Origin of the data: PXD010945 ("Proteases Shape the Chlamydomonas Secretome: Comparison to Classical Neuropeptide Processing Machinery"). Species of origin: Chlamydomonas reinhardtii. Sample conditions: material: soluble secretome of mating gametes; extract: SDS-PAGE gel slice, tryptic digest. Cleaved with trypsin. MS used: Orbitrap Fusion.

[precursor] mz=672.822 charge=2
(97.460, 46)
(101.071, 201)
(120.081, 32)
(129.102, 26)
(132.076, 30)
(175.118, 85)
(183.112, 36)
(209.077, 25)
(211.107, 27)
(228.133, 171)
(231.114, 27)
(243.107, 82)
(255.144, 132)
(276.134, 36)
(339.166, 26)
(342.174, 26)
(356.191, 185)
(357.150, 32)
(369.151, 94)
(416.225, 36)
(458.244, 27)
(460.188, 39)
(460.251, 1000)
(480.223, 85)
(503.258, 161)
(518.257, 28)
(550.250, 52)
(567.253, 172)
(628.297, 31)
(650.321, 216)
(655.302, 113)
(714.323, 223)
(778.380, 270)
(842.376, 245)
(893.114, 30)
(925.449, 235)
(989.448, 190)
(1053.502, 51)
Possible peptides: {"LNQFQFSSAM[Oxidation]R": "confident"}
PTMs: oxidation on M10; Theoretical neutral mass: 1343.6292 Da; Explained intensity: 62%; Bond coverage: 7 of 10; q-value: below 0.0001; Species: Chlamydomonas reinhardtii; Residues whose order the peaks leave open: L1-N2, S8-M10
Ion assignments: 101.071 immonium Q | 120.081 immonium F | 175.118 y1 | 211.107 b2-NH3 | 228.133 b2 | 243.107 internal-NQ | 276.134 internal-QF | 339.166 b3-NH3 | 356.191 b3 | 416.225 y4-CH4SO | 480.223 y4 | 503.258 b4 | 550.250 y9-H2O^2 | 567.253 y5 | 650.321 y6-CH4SO | 714.323 y6 | 778.380 b6 | 842.376 y7 | 925.449 y8-CH4SO | 989.448 y8 | 1053.502 y9-CH4SO